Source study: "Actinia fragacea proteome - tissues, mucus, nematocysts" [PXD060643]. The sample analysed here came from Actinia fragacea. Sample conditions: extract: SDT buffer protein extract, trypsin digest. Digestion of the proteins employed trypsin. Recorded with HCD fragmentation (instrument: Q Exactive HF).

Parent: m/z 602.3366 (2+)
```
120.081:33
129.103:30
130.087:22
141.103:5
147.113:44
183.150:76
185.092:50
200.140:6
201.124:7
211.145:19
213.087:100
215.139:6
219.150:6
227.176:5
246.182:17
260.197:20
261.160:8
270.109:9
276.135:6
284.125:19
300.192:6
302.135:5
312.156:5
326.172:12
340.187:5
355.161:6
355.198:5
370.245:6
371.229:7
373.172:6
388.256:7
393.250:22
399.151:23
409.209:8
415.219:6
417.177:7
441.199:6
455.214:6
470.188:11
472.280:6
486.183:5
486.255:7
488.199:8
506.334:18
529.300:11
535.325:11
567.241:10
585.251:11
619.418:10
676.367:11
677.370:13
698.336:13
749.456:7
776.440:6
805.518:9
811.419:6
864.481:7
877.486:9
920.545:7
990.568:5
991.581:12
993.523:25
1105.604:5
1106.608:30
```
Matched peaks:
| m/z | ion |
|---|---|
| 147.113 | y(1) |
| 260.197 | y(2) |
| 388.256 | y(3) |
| 535.325 | y(4) |
| 749.456 | y(6) |
| 864.481 | y(7) |
| 993.523 | y(8) |
| 1106.608 | y(9) |
| 211.145 | b(2) |
| 340.187 | b(3) |
| 455.214 | b(4) |
| 129.103 | y(1)-H2O |
| 130.087 | y(1)-NH3 |
| 370.245 | y(3)-H2O |
| 371.229 | y(3)-NH3 |
| 183.150 | a(2) |
| 120.081 | immonium F |
Candidates:
- PIEDTLFQLK (high, 99%)
Mods: none; Molecular formula: C56H90N12O17; Monoisotopic mass: 1202.6547 Da; Cleavages seen: 8 of 9; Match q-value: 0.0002; Residues the ladder does not order: T5-L6